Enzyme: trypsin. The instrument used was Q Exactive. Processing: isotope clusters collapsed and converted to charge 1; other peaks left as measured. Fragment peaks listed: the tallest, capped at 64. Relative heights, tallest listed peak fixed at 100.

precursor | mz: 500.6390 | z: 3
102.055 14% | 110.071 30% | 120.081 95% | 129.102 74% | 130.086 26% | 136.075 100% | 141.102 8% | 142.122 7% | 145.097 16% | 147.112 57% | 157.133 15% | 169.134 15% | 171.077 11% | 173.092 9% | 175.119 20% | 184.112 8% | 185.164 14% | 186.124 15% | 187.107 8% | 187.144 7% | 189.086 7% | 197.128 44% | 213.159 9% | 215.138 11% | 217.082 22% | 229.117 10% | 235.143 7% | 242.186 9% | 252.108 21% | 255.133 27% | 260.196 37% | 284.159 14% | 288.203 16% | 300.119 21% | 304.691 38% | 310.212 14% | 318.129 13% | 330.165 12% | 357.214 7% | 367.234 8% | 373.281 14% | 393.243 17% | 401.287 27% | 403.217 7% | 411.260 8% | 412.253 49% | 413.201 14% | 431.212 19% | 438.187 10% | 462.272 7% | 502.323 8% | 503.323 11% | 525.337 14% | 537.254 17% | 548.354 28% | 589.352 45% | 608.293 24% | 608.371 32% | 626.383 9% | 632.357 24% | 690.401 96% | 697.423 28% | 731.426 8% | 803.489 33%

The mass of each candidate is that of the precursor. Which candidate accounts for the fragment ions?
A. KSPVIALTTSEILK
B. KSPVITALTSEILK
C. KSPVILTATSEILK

Answer: B
Matched b and y fragment ions: 9 for A, 12 for B and 9 for C.

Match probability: 0.99
Ion assignments:
ion	m/z
y1	147.112
y2	260.196
y3	373.281
y3 2+	187.144
y4	502.323
y5	589.352
y6	690.401
y7	803.489
b4	412.253
b5	525.337
b6	626.383
b7	697.423
y1-H2O	129.102
y1-NH3	130.086
y2-H2O	242.186
y7-H2O 2+	393.243
b6-H2O	608.371
b6-H2O 2+	304.691
int. SPV	284.159
int. TSE-H2O	300.119
int. PVI	310.212
int. TSE	318.129
int. SEI	330.165
int. PVIT	411.260
int. LTSE	431.212
immonium E	102.055